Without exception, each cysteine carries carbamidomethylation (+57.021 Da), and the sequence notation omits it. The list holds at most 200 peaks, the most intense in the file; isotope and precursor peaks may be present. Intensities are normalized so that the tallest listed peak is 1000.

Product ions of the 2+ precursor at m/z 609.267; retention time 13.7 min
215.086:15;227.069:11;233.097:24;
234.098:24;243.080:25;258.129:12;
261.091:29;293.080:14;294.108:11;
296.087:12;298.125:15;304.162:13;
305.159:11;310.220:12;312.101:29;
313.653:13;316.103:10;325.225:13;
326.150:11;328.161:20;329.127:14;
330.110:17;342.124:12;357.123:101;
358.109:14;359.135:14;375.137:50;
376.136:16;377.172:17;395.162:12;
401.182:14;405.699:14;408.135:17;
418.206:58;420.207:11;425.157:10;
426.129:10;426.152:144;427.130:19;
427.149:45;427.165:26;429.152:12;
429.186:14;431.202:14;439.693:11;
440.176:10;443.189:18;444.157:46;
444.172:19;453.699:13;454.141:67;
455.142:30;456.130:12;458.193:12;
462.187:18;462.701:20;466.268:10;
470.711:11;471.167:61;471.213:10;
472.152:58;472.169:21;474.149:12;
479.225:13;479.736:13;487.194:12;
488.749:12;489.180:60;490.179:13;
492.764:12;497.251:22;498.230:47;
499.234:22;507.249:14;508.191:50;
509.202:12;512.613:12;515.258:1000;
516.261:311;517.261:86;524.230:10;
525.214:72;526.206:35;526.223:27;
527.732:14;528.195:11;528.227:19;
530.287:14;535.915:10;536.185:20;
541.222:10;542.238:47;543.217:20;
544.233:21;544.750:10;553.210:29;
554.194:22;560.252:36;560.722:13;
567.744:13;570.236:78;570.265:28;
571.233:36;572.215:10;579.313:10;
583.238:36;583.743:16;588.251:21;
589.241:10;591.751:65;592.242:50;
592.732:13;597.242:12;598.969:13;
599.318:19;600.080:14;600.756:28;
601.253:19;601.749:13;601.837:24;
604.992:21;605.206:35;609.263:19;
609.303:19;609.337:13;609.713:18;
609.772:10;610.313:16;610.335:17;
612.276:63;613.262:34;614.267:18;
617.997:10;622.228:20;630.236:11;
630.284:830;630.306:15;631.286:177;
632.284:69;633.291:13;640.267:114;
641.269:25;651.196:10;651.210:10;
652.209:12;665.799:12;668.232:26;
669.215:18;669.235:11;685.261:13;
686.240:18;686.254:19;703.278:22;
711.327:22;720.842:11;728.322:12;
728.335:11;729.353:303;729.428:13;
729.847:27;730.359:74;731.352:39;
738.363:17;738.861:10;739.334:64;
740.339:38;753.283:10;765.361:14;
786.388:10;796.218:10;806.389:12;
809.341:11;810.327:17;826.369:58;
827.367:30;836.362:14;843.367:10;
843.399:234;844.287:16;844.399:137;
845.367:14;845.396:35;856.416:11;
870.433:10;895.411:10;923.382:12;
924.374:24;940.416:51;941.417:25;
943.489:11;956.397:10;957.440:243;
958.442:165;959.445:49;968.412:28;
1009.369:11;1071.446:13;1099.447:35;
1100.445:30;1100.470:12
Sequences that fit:
* EMNNVDPNER (prob. 99%)
Molecular formula: C47H76N16O20S | Theoretical neutral mass: 1216.5142 Da | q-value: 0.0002 | Observed mass: 1216.519 Da
Explained peaks: y4 at 515.258 | y5 at 630.284 | y4 isotope at 516.261 | y6 at 729.353 | y8 at 957.440 | y7 at 843.399 | y5 isotope at 631.286 | y8 isotope at 958.442 | y7 isotope at 844.399 | b3-H2O at 357.123 | y4 2nd isotope at 517.261 | b5-H2O at 570.236 | y6 isotope at 730.359 | y5 2nd isotope at 632.284 | y5-H2O at 612.276 | b4-H2O at 471.167 | b4 at 489.180 | y7-NH3 at 826.369 | y3 at 418.206 | b4-NH3 at 472.152 | y8-NH3 at 940.416 | b3 at 375.137 | y8 2nd isotope at 959.445 | y4-NH3 at 498.230 | a5 at 560.252 | y7 2nd isotope at 845.396 | y5-NH3 at 613.262 | y7-NH3 isotope at 827.367 | b2 at 261.091 | p-NH3++ at 600.756 | b2-H2O at 243.080 | y8-NH3 isotope at 941.417 | a2 at 233.097 | b6 at 703.278 | y4-H2O at 497.251 | y4-NH3 isotope at 499.234 | b4-H2O isotope at 472.169 | b5 at 588.251 | internal-NNV at 328.161 | p-NH3++ isotope at 601.253 | p++ at 609.263 | y5-NH3 isotope at 614.267 | b6-NH3 at 686.240 | internal-NNVD at 443.189 | b3-NH3 at 358.109 | y3-NH3 at 401.182 | y2 at 304.162 | b6-H2O at 685.261 | y8++ at 479.225 | y5 3rd isotope at 633.291 | y9-NH3 at 1071.446 | y8-NH3++ at 470.711 | y9++ at 544.750 | y8-NH3++ isotope at 471.213

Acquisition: The material is from Adineta vaga. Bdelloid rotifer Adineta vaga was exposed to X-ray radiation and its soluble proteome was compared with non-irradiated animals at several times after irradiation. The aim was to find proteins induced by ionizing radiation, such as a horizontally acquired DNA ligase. Sample details: material: whole animal soluble protein extract. Digestion of the proteins employed trypsin. Instrument for these spectra: timsTOF Pro.